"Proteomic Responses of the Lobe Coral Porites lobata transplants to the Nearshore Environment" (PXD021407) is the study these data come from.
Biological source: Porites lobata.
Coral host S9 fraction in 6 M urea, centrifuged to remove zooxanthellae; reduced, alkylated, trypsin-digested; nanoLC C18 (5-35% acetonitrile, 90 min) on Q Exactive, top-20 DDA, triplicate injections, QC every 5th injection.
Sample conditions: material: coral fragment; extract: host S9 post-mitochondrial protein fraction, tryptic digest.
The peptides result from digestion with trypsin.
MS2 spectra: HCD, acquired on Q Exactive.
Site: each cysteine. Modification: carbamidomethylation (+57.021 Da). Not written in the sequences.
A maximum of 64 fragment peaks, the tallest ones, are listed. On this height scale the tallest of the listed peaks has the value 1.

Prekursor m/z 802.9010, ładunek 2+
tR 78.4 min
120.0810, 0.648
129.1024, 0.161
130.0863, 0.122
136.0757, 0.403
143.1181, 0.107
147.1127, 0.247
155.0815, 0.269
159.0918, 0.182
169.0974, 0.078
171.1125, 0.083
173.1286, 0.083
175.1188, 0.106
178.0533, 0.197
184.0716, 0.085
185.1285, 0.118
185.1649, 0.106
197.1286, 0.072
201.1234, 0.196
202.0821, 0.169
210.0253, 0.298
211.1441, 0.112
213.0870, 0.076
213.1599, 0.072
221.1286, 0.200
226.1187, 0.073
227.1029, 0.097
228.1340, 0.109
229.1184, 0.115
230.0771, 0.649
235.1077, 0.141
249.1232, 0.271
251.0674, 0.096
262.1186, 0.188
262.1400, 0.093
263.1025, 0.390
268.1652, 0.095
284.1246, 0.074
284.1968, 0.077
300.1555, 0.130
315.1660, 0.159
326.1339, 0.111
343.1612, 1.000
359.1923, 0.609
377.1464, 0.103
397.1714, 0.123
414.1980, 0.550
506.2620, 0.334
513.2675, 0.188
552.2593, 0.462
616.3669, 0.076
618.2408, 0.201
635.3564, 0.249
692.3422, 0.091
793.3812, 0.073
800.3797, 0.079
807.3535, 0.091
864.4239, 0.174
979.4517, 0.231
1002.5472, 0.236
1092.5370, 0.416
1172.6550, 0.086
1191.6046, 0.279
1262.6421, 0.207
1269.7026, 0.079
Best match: NDLAVIDATWFPDK (very strong, 99%)
Modified residues: none; Chemical formula: C74H109N17O23; Monoisotopic mass: 1603.7882 Da; Error: -0.5 ppm; Share of listed intensity explained: 61%; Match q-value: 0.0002; Protein's organism: Porites lobata; Precursor neutral mass: 1603.787 Da; Order not shown by the fragments: N1-D2
Matched peaks: 120.08 -> immonium F | 129.10 -> y1-18 | 130.09 -> y1-17 | 143.12 -> AV-28 internal | 147.11 -> y1 | 159.09 -> immonium W | 171.11 -> AV internal | 185.13 -> LA internal | 185.16 -> VI-28 internal | 201.12 -> DL-28 internal | 202.08 -> a2 | 213.09 -> PD internal | 213.16 -> VI internal | 229.12 -> DL internal | 230.08 -> b2 | 262.14 -> y2 | 284.20 -> LAV internal | 300.16 -> DLA internal | 315.17 -> a3 | 326.13 -> b3-17 | 343.16 -> b3 | 359.19 -> y3 | 397.17 -> b4-17 | 414.20 -> b4 | 506.26 -> y4 | 513.27 -> b5 | 692.34 -> y5 | 793.38 -> y6 | 864.42 -> y7 | 979.45 -> y8 | 1092.54 -> y9 | 1191.60 -> y10 | 1262.64 -> y11